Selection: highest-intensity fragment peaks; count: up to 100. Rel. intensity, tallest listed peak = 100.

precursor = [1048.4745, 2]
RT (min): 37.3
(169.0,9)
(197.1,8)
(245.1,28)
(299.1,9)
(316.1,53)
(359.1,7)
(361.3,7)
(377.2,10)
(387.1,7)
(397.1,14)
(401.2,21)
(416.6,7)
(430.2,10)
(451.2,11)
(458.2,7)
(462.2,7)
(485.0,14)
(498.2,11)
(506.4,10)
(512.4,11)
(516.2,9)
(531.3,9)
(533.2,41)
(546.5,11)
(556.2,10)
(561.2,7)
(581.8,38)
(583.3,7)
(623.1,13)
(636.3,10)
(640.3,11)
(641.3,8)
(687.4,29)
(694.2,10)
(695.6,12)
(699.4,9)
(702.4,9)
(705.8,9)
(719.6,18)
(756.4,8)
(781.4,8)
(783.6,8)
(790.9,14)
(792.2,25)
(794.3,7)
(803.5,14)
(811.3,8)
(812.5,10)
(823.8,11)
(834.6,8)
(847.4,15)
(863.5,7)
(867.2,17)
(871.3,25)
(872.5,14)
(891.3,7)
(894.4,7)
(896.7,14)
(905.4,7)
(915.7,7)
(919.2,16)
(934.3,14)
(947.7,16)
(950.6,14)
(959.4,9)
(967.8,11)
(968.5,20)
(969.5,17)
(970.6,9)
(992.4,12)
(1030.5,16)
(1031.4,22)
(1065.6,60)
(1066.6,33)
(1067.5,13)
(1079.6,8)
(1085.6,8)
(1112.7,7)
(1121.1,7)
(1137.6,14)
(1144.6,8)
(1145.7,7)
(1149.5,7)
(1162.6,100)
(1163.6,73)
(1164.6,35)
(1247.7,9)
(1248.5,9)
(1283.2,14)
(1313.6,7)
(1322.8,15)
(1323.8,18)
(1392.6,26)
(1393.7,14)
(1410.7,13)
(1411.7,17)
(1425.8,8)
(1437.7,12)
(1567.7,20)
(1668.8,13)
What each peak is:
361.3	y3
498.2	y4
871.3	y7
968.5	y8
1065.6	y9
533.2	y9^2+
1162.6	y10
581.8	y10^2+
1437.7	y12
719.6	y12^2+
834.6	y14^2+
245.1	b2
316.1	b3
934.3	b8
1031.4	b9
1144.6	y10-H2O
401.2	a4
872.5	y7 13C
1066.6	y9 13C
1145.7	y10-H2O 13C
1163.6	y10 13C
Sequence: DEAITEDC(cam)PPPPEFHSVR
Confidence: near certain, 99%
Mods: carbamidomethylation on C8
Formula: C90H134N24O32S
Monoisotopic mass: 2094.9317 Da
Bonds covered: 10 of 17
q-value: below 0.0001
Protein: Protein REGULATOR OF FATTY ACID COMPOSITION 3, chloroplastic (RFC3, Q948R9)
Protein's organism: Arabidopsis thaliana

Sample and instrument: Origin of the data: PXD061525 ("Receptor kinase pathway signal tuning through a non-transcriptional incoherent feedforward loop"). The analysed material came from Arabidopsis thaliana. Digestion was done with trypsin. Instrument of acquisition: Orbitrap Fusion. Fragments were measured at unit resolution, so match them within 0.5 m/z.